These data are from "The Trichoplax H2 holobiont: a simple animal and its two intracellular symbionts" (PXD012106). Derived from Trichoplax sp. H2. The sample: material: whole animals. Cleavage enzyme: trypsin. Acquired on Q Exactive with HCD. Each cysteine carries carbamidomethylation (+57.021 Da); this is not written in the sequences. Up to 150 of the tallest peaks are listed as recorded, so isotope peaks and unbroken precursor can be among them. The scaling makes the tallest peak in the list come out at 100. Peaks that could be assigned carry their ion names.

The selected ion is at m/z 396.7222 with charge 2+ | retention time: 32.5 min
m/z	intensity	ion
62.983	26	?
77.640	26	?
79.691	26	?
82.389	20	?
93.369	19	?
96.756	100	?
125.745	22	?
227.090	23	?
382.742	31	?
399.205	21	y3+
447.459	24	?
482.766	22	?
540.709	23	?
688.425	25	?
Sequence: KPAPHDK - 60%